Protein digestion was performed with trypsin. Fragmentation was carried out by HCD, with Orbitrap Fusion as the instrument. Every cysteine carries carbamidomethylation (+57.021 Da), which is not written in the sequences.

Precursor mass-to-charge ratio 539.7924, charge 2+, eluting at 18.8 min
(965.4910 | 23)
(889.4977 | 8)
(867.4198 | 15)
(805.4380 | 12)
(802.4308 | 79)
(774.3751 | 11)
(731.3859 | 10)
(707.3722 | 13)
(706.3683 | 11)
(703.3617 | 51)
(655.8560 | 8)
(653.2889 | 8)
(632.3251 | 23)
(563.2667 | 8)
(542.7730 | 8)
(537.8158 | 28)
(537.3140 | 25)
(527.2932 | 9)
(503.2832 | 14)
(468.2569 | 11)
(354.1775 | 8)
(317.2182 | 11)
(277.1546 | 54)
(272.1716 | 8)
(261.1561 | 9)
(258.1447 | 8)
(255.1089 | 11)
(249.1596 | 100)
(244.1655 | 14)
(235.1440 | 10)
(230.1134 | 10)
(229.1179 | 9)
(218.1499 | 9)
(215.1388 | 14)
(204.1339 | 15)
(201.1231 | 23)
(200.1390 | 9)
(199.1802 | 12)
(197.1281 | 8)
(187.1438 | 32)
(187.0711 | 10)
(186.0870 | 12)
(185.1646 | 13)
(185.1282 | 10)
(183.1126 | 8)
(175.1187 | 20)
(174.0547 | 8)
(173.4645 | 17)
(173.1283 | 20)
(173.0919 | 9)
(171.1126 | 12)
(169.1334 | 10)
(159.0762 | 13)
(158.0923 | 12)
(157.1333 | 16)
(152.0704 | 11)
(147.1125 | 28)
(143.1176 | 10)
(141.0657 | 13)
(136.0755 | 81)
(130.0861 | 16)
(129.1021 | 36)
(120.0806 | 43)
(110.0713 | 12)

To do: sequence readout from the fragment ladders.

The precursor has m/z 539.7924 and charge 2+, which gives a neutral mass of 1077.570 Da.

With water plus a proton (19.018) as the starting point, the y ladder from the C-terminus reads:
y1 147.1125: +128.0947 = K
y2 218.1499: +71.0374 = A
y3 317.2182: +99.0683 = V
y? 503.2832: +186.0650 = a gap, perhaps W, or A + D, or E + G
y? 632.3251: +129.0419 = E
y? 703.3617: +71.0366 = A
y? 802.4308: +99.0691 = V
y? 965.4910: +163.0602 = Y
Difference between MH+ and the last y ion: 113.09 = L/I

Putting the steps together: LYVAE<gap 186.0650>VAK. This is not a full sequence. L = Leu or Ile.

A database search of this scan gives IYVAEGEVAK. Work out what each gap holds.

186.0650: GE, 186.064 by calculation
Calculated mass 1077.571 Da; observed 1077.570 Da.

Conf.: very strong, 99%
Annotated peaks: 129.1021 y1-18, 130.0861 y1-17, 136.0755 imm. Y, 143.1176 internal VA-28, 147.1125 y1, 159.0762 internal EG-28, 171.1126 internal VA, 187.0711 internal EG, 200.1390 y2-18, 201.1231 y2-17, 218.1499 y2, 229.1179 internal EV, 249.1596 a2, 277.1546 b2, 317.2182 y3, 503.2832 y5, 632.3251 y6, 703.3617 y7, 802.4308 y8, 965.4910 y9